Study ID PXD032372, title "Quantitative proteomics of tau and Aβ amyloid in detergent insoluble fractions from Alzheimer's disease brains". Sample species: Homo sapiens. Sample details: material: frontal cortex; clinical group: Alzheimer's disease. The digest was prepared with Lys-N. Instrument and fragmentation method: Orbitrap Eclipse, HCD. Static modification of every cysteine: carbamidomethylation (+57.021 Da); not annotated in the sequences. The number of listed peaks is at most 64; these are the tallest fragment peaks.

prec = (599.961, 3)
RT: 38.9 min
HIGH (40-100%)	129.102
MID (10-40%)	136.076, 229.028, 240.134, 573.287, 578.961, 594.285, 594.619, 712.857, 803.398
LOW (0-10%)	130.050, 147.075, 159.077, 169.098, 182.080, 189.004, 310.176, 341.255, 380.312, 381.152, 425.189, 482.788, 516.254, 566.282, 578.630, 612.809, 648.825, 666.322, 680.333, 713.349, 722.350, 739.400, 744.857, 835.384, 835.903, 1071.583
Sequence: KEEIERM[Oxidation]VQEAEKY
Match probability: 0.90
Runners-up: nothing close
Theoretical neutral mass: 1796.8615 Da
Matched intensity: 32%
Bonds covered: 5 of 13
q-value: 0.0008
Organism: Homo sapiens
Precursor neutral mass: 1796.861 Da
Residues the ladder does not order: E2-V8, Q9-A11
Peaks accounted for: 136.076: imm Y, 182.080: y(1), 240.134: b(2)-H2O, 310.176: y(2), 516.254: b(8)(2+), 578.630: precursor-CH4SO(3+), 578.961: precursor-CH4SO(3+) isotope, 594.285: precursor-NH3(3+), 594.619: precursor-NH3(3+) isotope, 680.333: b(11)(2+), 744.857: b(12)(2+), 835.384: y(13)(2+)